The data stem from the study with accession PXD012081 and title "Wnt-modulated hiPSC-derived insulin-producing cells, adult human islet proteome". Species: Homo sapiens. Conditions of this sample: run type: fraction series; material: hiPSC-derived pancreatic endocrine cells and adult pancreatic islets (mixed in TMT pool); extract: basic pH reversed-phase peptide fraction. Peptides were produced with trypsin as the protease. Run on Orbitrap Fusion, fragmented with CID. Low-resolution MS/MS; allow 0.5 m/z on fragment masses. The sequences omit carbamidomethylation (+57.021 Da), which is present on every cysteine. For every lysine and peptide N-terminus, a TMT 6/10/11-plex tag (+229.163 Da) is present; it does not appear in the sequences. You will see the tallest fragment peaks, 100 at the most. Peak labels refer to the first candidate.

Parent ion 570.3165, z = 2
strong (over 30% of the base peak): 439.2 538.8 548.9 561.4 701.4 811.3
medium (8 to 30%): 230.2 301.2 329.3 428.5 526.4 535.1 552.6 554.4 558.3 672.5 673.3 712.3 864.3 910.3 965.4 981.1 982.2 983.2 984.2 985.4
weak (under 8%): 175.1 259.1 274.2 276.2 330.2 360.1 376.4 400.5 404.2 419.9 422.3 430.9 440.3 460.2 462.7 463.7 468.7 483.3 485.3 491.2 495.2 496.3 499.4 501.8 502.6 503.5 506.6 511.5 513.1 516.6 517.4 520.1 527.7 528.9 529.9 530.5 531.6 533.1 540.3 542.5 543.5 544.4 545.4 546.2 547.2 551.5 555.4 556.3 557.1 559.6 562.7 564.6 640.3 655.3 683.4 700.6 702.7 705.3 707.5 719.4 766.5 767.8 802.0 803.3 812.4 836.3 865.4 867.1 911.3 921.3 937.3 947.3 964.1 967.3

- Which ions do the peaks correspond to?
  175.1 -> y1 +R, 439.2 -> y3 +YT, 655.3 -> y5 +SE, 712.3 -> y6 +G, 811.3 -> y7 +V, 329.3 -> b1 +V, 428.5 -> b2 +V, 485.3 -> b3 +G, 701.4 -> b5 +SE, 864.3 -> b6 +Y, 965.4 -> b7 +T, 259.1 -> y2-NH3, 422.3 -> y3-NH3, 554.4 -> b4-H2O, 683.4 -> b5-H2O, 301.2 -> a1, 561.4 -> prec-H2O++, 440.3 -> y3 isotope, 812.4 -> y7 isotope, 865.4 -> b6 isotope

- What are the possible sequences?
  VVGSEYTR (0.99)